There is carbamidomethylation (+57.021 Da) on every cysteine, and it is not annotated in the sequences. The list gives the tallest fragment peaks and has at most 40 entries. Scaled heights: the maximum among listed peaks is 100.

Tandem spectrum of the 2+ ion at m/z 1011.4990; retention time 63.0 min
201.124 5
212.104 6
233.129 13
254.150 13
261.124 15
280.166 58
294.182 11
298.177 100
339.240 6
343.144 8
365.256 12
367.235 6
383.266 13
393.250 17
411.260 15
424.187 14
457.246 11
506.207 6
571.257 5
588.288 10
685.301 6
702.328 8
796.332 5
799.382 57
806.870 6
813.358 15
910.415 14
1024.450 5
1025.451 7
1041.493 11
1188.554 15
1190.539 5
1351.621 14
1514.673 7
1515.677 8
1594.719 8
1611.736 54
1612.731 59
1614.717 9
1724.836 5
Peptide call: PVTLPYYFNQPNMYFK - almost certain, 99%
PTMs: none | Elemental formula: C99H136N20O24S | Calculated mass: 2020.9757 Da | Error: +3.8 ppm | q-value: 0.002 | Protein match: Arylphorin (LOC113516268, Q24995) | Precursor neutral mass: 2020.983 Da
Ion assignments: 201.12 [int. VT]; 212.10 [int. PN]; 233.13 [int. PY-CO]; 261.12 [int. PY]; 280.17 [b3-H2O]; 294.18 [y2]; 298.18 [b3]; 343.14 [int. PNM]; 383.27 [a4]; 393.25 [b4-H2O]; 411.26 [b4]; 424.19 [int. PYY]; 457.25 [y3]; 506.21 [int. PNMY]; 571.26 [y4-NH3]; 588.29 [y4]; 685.30 [y5-NH3]; 702.33 [y5]; 799.38 [y6]; 813.36 [int. PYYFNQ]; 910.42 [y7-NH3]; 1024.45 [y8-NH3]; 1041.49 [y8]; 1188.55 [y9]; 1351.62 [y10]; 1514.67 [y11]; 1515.68 [y11 isotope]; 1594.72 [y12-NH3]; 1611.74 [y12]; 1612.73 [y12 isotope]; 1724.84 [y13]

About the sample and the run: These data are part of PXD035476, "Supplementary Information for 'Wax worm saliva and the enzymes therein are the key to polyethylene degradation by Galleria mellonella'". Sample organism: Galleria mellonella. Sample conditions: material: saliva; time: larva; medium: beeswax. Proteolysis was carried out with trypsin. Spectra from Q Exactive HF.